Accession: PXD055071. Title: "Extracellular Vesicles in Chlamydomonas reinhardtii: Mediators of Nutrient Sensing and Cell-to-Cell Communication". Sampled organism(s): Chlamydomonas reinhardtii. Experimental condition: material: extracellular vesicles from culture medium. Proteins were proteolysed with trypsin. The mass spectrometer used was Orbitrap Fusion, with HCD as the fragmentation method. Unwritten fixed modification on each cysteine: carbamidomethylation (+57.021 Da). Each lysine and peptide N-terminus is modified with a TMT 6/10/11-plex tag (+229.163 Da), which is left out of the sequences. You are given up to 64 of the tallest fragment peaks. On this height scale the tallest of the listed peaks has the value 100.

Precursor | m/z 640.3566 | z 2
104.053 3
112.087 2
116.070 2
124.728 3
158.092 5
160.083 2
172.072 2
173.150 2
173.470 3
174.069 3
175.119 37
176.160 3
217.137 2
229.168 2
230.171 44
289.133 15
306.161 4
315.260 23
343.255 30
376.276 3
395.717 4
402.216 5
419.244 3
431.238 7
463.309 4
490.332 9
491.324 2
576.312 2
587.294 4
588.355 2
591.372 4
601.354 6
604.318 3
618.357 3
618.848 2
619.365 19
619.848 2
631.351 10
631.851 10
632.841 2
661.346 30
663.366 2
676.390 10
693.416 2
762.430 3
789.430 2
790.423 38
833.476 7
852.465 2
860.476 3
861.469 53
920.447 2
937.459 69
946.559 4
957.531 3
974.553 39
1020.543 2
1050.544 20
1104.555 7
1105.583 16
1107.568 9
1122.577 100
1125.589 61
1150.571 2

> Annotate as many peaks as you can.
175.119 y1, 306.161 y2, 419.244 y3, 604.318 y5, 661.346 y6, 937.459 y8, 343.255 b1, 619.365 b3, 676.390 b4, 790.423 b5, 861.469 b6, 974.553 b7, 1105.583 b8, 158.092 y1-NH3, 289.133 y2-NH3, 402.216 y3-NH3, 587.294 y5-NH3, 601.354 b3-H2O, 957.531 b7-NH3, 315.260 a1, 591.372 a3, 833.476 a6, 946.559 a7, 631.351 parent-H2O(2+), 631.851 parent-NH3(2+), 172.072 internal-GN, 104.053 Imm-M, 112.087 Imm-R-NH3, 230.171 tag ion

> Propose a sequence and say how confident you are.
  IFEGNALMR: very high

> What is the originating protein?
Uncharacterized protein (CHLRE_08g359750v5, A8JGF8), residues 72 to 80; the same sequence is also encoded elsewhere (other genes: 1).

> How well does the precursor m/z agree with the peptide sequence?
Against the calculated m/z of 640.3551, the error is +2.3 ppm.